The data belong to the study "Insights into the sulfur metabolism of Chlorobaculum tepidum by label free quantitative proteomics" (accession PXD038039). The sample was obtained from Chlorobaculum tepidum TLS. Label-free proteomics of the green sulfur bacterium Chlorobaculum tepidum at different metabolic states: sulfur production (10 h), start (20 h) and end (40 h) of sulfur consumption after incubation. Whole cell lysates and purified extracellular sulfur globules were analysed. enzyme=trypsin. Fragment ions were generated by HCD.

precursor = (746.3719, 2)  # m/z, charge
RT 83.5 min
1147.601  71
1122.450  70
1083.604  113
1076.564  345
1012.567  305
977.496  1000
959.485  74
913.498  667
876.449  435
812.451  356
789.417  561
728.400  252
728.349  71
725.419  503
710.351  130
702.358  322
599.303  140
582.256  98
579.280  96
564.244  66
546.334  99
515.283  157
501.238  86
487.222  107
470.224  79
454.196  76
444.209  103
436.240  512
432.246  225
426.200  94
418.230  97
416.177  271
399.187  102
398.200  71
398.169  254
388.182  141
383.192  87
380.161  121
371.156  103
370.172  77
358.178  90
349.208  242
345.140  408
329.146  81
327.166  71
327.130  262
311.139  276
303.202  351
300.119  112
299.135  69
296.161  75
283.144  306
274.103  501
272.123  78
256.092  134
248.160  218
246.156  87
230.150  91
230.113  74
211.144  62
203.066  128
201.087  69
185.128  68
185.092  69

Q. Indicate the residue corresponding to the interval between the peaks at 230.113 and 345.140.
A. It works out to 115.027, which fits aspartate (D) (residue mass 115.027).

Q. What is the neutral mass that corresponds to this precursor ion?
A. Multiplying (m/z − 1.00728) by 2 gives a neutral mass of 1490.729 Da.

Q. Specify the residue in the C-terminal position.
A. Lysine [K].

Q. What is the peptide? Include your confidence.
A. {"AASDAVTSPLM(ox)EGVK": "99%"}

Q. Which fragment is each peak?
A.
b3: 230.11
int ASD-H2O: 256.09
int ASD: 274.10
y3: 303.20
b4-H2O: 327.13
b4: 345.14
int PLM(ox): 358.18
a5: 388.18
b5-H2O: 398.17
b5: 416.18
y4: 432.25
int PLM(ox)E: 487.22
y5-CH4SO: 515.28
y5: 579.28
y7-CH4SO: 725.42
y7: 789.42
y8-CH4SO: 812.45
y8: 876.45
y9-CH4SO: 913.50
y9-H2O: 959.49
y9: 977.50
y10-CH4SO: 1012.57
y10: 1076.56
y11-CH4SO: 1083.60
y11: 1147.60

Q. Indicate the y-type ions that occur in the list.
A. y3, y4, y5, y7, y8, y9, y10 and y11.